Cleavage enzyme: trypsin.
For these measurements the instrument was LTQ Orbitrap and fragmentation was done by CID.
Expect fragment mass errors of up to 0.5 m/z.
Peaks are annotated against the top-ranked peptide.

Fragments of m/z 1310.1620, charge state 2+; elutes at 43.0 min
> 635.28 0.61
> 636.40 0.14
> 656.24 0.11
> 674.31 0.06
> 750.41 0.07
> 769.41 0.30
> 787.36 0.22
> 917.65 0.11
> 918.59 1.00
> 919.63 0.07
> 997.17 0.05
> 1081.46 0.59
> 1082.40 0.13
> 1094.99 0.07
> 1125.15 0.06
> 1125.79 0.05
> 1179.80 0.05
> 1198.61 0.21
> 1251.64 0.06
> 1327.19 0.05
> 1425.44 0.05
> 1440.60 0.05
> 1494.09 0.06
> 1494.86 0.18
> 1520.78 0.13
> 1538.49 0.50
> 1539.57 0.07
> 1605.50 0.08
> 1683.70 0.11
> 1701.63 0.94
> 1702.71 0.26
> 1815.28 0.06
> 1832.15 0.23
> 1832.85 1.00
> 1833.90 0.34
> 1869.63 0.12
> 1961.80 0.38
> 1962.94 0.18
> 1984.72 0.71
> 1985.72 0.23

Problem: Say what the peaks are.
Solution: 635.28 [y5], 636.40 [y5+i], 750.41 [y6], 769.41 [b7-H2O], 787.36 [b7], 918.59 [y8], 919.63 [y8+i], 1081.46 [y9], 1082.40 [y9+i], 1094.99 [y20²⁺], 1125.79 [b10], 1179.80 [y22²⁺], 1251.64 [y11], 1425.44 [b14], 1494.86 [y14], 1520.78 [b15-H2O], 1538.49 [b15], 1539.57 [b15+i], 1683.70 [b16-H2O], 1701.63 [b16], 1702.71 [b16+i], 1832.85 [y17], 1833.90 [y17+i], 1869.63 [b18], 1961.80 [y18], 1962.94 [y18+i], 1984.72 [b19], 1985.72 [b19+i]

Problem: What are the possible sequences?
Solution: TC[+57.0215]GIILEPIQGEGGIYPADPDYLK, 0.99